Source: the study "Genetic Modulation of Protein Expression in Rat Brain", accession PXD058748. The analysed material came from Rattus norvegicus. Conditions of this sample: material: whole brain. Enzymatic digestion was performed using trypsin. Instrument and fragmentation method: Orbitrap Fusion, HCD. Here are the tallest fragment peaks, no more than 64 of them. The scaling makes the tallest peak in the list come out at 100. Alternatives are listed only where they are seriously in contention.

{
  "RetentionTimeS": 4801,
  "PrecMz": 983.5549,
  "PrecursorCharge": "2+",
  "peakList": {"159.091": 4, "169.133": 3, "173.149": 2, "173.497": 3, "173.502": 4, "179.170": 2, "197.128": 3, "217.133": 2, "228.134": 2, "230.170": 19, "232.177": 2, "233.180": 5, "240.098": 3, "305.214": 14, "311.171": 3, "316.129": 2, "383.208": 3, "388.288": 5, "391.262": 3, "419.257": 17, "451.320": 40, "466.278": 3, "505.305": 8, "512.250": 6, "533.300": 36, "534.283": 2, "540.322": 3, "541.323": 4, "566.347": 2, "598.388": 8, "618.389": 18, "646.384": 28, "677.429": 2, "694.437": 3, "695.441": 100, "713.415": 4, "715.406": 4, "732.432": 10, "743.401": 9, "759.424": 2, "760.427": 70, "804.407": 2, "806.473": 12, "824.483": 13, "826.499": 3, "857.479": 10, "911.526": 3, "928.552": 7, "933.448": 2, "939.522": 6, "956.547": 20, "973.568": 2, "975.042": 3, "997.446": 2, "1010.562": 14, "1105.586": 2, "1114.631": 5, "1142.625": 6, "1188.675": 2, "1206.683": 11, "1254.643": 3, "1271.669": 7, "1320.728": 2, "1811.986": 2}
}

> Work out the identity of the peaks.
y1 +K[+304.2071] 451.320
y2 +F 598.388
y3 +P 695.441
y4 +E 824.483
y5 +W 1010.562
y7 +PV 1206.683
y8 +N 1320.728
b1 +[+304.2071]-N 419.257
b2 +N 533.300
b3 +L 646.384
b4 +N 760.427
b5 +P 857.479
b6 +V 956.547
b7 +W 1142.625
b8 +E 1271.669
y3-H2O 677.429
y4-H2O 806.473
y7-H2O 1188.675
b4-NH3 743.401
b6-NH3 939.522
b8-NH3 1254.643
a1 391.262
a2 505.305
a3 618.389
a4 732.432
a6 928.552
a7 1114.631
p-NH3(2+) 975.042
int PV-CO 169.133
int PV 197.128
int NL 228.134
int NPV 311.171
int WE 316.129
int PVW 383.208
int PVWE 512.250
immonium W 159.091
cleaved tag 305.214

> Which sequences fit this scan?
- [+304.2071]-NNLNPVWEPFK[+304.2071] - 99%